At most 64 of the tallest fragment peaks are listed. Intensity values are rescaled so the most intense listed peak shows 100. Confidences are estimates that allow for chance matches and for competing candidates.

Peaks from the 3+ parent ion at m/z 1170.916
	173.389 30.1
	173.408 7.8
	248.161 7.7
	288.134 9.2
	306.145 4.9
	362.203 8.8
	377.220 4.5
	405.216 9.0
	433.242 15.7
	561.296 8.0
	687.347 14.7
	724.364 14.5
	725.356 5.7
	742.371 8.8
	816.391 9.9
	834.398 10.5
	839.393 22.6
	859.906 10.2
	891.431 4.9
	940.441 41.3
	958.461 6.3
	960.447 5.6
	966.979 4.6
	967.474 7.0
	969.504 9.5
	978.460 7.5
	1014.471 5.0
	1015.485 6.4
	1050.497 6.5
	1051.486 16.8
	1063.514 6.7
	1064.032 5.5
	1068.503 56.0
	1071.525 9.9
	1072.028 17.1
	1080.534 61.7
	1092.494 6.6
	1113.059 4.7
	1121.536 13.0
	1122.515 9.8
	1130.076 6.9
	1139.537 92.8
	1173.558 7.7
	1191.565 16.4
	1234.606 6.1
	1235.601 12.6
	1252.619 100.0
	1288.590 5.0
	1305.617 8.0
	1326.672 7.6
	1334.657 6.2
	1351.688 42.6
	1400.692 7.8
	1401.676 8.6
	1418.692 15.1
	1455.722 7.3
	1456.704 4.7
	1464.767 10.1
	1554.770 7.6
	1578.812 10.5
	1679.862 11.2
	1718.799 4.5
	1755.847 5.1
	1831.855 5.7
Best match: GTFVGGSVEGSNVNLGNELTNLVLAQTDYQANTK - 99%
Mods: none
Share of listed intensity explained: 73%
Backbone bonds with an ion: 24 of 33
Organism: Ferrimicrobium acidiphilum
Stretches of unproven order: G1-F3, G5-E9, G16-E18, T33-K34
Assignments:
	173.389 30.1 = ?
	173.408 7.8 = ?
	248.161 7.7 = y2
	288.134 9.2 = b3-H2O
	306.145 4.9 = b3
	362.203 8.8 = y3
	377.220 4.5 = a4
	405.216 9.0 = b4
	433.242 15.7 = y4
	561.296 8.0 = y5
	687.347 14.7 = b8-H2O
	724.364 14.5 = y6
	725.356 5.7 = ?
	742.371 8.8 = ?
	816.391 9.9 = b9-H2O
	834.398 10.5 = b9
	839.393 22.6 = y7
	859.906 10.2 = ?
	891.431 4.9 = b10
	940.441 41.3 = y8
	958.461 6.3 = ?
	960.447 5.6 = b11-H2O
	966.979 4.6 = ?
	967.474 7.0 = ?
	969.504 9.5 = ?
	978.460 7.5 = b11
	1014.471 5.0 = ?
	1015.485 6.4 = ?
	1050.497 6.5 = y9-H2O
	1051.486 16.8 = y9-NH3
	1063.514 6.7 = ?
	1064.032 5.5 = ?
	1068.503 56.0 = y9
	1071.525 9.9 = ?
	1072.028 17.1 = ?
	1080.534 61.7 = ?
	1092.494 6.6 = b12
	1113.059 4.7 = ?
	1121.536 13.0 = y10-H2O
	1122.515 9.8 = y10-NH3
	1130.076 6.9 = ?
	1139.537 92.8 = y10
	1173.558 7.7 = b13-H2O
	1191.565 16.4 = b13
	1234.606 6.1 = y11-H2O
	1235.601 12.6 = y11-NH3
	1252.619 100.0 = y11
	1288.590 5.0 = b14-NH3
	1305.617 8.0 = b14
	1326.672 7.6 = ?
	1334.657 6.2 = y12-NH3
	1351.688 42.6 = y12
	1400.692 7.8 = b15-H2O
	1401.676 8.6 = b15-NH3
	1418.692 15.1 = b15
	1455.722 7.3 = ?
	1456.704 4.7 = ?
	1464.767 10.1 = y13
	1554.770 7.6 = ?
	1578.812 10.5 = y14
	1679.862 11.2 = y15
	1718.799 4.5 = b18
	1755.847 5.1 = ?
	1831.855 5.7 = ?

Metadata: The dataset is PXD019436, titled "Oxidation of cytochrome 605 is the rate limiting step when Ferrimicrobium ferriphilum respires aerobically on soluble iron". The analysed material came from Ferrimicrobium acidiphilum DSM 19497. Conditions of this sample: run type: fraction series; strain: DSM 19497; material: cells; fraction: basic reverse phase fraction 02. Enzyme used for proteolysis: trypsin. MS/MS on Orbitrap Fusion, fragmentation by HCD.